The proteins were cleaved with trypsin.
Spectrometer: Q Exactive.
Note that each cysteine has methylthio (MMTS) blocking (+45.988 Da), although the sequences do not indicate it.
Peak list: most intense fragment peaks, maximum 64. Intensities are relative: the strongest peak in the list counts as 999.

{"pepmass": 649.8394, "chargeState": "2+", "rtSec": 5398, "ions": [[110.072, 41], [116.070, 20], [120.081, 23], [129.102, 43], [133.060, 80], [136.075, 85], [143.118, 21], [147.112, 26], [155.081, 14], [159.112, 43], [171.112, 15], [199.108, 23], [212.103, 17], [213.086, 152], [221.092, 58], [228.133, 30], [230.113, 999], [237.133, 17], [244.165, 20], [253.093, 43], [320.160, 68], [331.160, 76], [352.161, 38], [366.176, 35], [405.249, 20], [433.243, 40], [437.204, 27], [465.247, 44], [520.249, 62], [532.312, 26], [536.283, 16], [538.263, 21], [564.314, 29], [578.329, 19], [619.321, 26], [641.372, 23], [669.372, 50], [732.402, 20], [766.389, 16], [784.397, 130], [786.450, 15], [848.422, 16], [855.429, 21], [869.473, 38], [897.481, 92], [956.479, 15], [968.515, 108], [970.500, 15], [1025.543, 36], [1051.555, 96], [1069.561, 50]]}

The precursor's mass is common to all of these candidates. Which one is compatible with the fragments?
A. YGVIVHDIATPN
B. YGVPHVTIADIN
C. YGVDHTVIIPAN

A, that is, YGVIVHDIATPN. Matches among the b and y ions: 12 for A, 3 for B and 3 for C.

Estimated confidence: 99%
Fragment matches: y1 = 133.060, y2 = 230.113, y3 = 331.160, b2 = 221.092, b3 = 320.160, b4 = 433.243, b5 = 532.312, b6 = 669.372, b7 = 784.397, b8 = 897.481, b9 = 968.515, b10 = 1069.561, y2-18 = 212.103, y2-17 = 213.086, y8-18 = 848.422, b7-18 = 766.389, b10-18 = 1051.555, a4 = 405.249, a6 = 641.372, internal TP-28 = 171.112, internal TP = 199.108, internal VH = 237.133, internal HD = 253.093, internal VHD = 352.161, internal HDI = 366.176, internal IVHD = 465.247, Imm-H = 110.072, Imm-Y = 136.075